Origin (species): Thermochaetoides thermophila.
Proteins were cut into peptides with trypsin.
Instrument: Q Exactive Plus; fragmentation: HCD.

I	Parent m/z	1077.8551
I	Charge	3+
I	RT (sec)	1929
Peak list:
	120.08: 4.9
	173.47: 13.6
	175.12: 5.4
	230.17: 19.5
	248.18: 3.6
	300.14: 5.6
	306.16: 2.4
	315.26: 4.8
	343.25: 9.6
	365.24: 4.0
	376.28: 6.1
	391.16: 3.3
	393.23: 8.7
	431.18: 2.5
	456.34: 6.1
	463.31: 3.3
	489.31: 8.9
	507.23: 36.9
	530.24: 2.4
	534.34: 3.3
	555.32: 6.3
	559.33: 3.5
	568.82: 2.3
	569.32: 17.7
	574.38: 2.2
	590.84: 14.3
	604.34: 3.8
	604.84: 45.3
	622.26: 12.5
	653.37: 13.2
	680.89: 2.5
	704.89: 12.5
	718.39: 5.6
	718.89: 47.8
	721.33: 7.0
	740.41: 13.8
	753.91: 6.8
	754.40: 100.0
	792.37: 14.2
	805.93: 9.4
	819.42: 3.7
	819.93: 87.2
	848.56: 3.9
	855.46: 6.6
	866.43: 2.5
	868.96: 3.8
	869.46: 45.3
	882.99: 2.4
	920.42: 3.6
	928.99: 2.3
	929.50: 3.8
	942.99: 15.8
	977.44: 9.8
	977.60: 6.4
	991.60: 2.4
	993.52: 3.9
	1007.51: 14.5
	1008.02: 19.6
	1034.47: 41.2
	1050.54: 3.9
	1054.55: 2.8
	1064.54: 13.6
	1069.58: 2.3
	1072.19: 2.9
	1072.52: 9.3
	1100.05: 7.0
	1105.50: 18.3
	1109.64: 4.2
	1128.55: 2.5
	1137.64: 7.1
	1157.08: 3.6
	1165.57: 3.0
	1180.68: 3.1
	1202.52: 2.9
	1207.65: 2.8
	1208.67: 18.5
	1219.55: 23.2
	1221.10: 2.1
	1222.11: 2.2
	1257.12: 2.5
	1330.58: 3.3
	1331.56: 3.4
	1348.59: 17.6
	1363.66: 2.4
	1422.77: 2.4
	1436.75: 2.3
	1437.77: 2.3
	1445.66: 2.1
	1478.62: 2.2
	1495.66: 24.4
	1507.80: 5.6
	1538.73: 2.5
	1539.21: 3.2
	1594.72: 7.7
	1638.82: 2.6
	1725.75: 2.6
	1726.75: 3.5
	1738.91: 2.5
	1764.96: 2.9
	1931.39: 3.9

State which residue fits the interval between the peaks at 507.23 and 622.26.
The peaks are 115.03 apart, matching aspartate (D) with residue mass 115.03.

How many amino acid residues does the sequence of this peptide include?
It contains 27 residues.

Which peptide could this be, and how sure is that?
(+229.16)-LRILYECAPM(+15.99)AMVFENAGGQAVDSNMR
Estimated confidence: 0.98

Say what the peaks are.
ion	m/z
immonium F	120.08
y1+	175.12
whole tag	230.17
y2+	306.16
a1+	315.26
b1+	343.25
internal FEN	391.16
y4+	507.23
y5+	622.26
b10++	718.39
y6+	721.33
b11++	753.91
y7+	792.37
b12++	819.42
b13++	868.96
y8+	920.42
y9+	977.44
y10+	1034.47
p-NH3+++	1072.19
p-NH3+++ 13C	1072.52
y11+	1105.50
y12-NH3+	1202.52
y12+	1219.55
y13-H2O+	1330.58
y13-NH3+	1331.56
y13+	1348.59
y14-NH3+	1478.62
y14+	1495.66
y15+	1594.72
y16+	1725.75
y16+ 13C	1726.75

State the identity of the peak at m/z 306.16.
At m/z 306.16: y2+, corresponding to the last 2 residues (MR), charge 1+.